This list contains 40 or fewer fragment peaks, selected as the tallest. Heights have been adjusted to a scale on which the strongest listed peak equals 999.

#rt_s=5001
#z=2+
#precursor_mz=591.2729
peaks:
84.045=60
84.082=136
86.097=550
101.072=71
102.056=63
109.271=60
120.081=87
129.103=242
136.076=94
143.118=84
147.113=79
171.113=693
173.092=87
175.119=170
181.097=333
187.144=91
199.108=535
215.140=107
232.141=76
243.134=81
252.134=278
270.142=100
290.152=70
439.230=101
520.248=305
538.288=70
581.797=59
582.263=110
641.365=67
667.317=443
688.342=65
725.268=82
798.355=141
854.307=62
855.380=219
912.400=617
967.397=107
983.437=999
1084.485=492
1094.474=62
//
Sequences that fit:
  PTAGGMFGSNSR, 99%
Modifications: none
Formula: C48H76N16O17S
Theoretical neutral mass: 1180.5295 Da
Precursor error: +1.5 ppm
Intensity explained: 69%
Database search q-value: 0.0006
Measured neutral mass: 1180.531 Da
Peptide ends: one end was not made by the enzyme
Residues the ladder does not order: G8-S11
Peaks accounted for:
Imm-F: 120.081
a2: 171.113
internal TA: 173.092
y1: 175.119
b2-H2O: 181.097
b2: 199.108
b3-H2O: 252.134
b3: 270.142
y5: 520.248
prec-H2O++: 582.263
y6: 667.317
y7: 798.355
y8: 855.380
y9: 912.400
y10: 983.437
y11: 1084.485

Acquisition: Conditions of this sample: organism: Synechococcus; treatment: cyanophage infection. The protease here was trypsin. Setup: Q Exactive, HCD.